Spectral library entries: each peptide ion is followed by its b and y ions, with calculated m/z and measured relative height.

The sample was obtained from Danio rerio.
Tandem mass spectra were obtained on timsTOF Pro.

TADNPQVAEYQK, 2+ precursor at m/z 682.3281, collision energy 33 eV
275.171 249 y2
288.119 676 b3
402.162 502 b4
438.235 388 y3
499.215 268 b5
567.277 428 y4
627.273 99 b6
638.314 999 y5
726.342 154 b7
737.383 288 y6
797.379 94 b8
865.441 239 y7
926.421 124 b9
962.494 204 y8
1076.537 45 y9
1089.485 139 b10
1191.564 234 y10
1217.543 45 b11

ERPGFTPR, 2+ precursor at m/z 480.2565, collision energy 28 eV
272.172 204 y2
286.151 261 b2
373.219 151 y3
440.225 132 b4
520.288 212 y4
577.309 390 y5
587.294 235 b5
674.362 999 y6
688.341 79 b6
785.394 106 b7

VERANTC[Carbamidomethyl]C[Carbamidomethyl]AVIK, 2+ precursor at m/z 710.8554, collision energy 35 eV
260.197 679 y2
359.265 999 y3
430.302 487 y4
456.257 128 b4
570.299 474 b5
590.333 307 y5
671.347 704 b6
750.364 640 y6
831.378 756 b7
851.411 384 y7
991.408 115 b8
1062.446 256 b9
1161.514 154 b10
1274.598 115 b11

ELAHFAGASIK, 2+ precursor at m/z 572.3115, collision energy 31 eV
243.134 95 b2
260.197 293 y2
451.230 698 b4
475.287 267 y5
546.325 362 y6
598.298 267 b5
669.336 353 b6
693.393 999 y7
726.357 198 b7
797.394 267 b8
830.452 164 y8
884.426 164 b9
901.489 224 y9
997.510 77 b10
1014.573 172 y10

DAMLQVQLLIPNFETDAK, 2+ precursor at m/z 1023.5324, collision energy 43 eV
318.112 451 b3
333.177 186 y3
431.196 530 b4
434.225 424 y4
559.254 999 b5
563.267 283 y5
658.323 80 b6
786.381 451 b7
899.466 177 b8
921.431 495 y8
1012.550 548 b9
1034.515 548 y9
1125.634 380 b10
1147.599 451 y10
1260.683 221 y11
1487.810 88 y13

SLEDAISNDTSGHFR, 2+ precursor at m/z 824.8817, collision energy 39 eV
201.123 113 b2
322.187 420 y2
330.166 199 b3
445.193 371 b4
459.246 348 y3
516.230 750 b5
516.268 149 y4
603.300 158 y5
629.314 226 b6
704.347 217 y6
716.346 145 b7
819.374 122 y7
830.389 54 b8
933.417 307 y8
945.416 181 b9
1020.449 999 y9
1046.464 149 b10
1133.496 108 b11
1133.533 307 y10
1204.571 45 y11
1319.597 312 y12
1327.576 45 b13
1448.640 194 y13

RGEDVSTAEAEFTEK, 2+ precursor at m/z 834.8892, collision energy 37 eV
276.155 999 y2
343.172 448 b3
377.203 410 y3
458.199 807 b4
524.271 333 y4
557.268 563 b5
644.300 563 b6
653.314 666 y5
724.351 384 y6
745.348 269 b7
816.385 512 b8
853.394 295 y7
1016.464 141 b10
1112.511 243 y10
1145.507 563 b11

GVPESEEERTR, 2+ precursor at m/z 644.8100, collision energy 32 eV
432.268 941 y3
561.310 999 y4
728.310 192 b7
819.396 653 y6
857.352 596 b8
906.428 230 y7
1013.453 538 b9
1035.470 653 y8
1114.501 384 b10
1132.523 768 y9

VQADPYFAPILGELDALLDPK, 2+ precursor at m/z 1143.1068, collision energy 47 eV
228.134 373 b2
244.166 578 y2
299.171 481 b3
359.193 433 y3
414.198 842 b4
472.277 566 y4
511.251 325 b5
585.361 337 y5
656.398 241 y6
674.314 867 b6
771.425 409 y7
821.383 963 b7
884.509 421 y8
892.420 999 b8
1013.551 457 y9
1070.573 241 y10
1102.557 373 b10
1183.657 120 y11
1393.794 397 y13

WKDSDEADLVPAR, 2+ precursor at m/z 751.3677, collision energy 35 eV
246.156 345 y2
315.182 599 b2
343.209 999 y3
430.208 400 b3
442.277 720 y4
517.241 254 b4
555.361 206 y5
632.267 412 b5
670.388 260 y6
741.425 170 y7
761.310 260 b6
832.347 121 b7
870.468 212 y8
947.374 188 b8
985.495 151 y9
1060.458 242 b9
1072.527 236 y10
1159.527 73 b10
1187.554 127 y11

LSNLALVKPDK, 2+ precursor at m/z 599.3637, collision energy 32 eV
262.140 290 y2
315.166 140 b3
359.193 999 y3
428.250 242 b4
487.287 660 y4
499.287 193 b5
586.356 398 y5
612.372 231 b6
699.440 387 y6
711.440 231 b7
770.477 719 y7
839.535 140 b8
883.561 285 y8
997.604 172 y9
1051.615 54 b10
1084.636 177 y10

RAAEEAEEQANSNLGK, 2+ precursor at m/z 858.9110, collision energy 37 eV
317.218 190 y3
428.225 999 b4
431.261 861 y4
518.293 603 y5
557.268 413 b5
628.305 792 b6
632.336 551 y6
703.373 310 y7
757.348 379 b7
831.432 362 y8
886.390 190 b8
1014.449 586 b9
1160.554 637 y11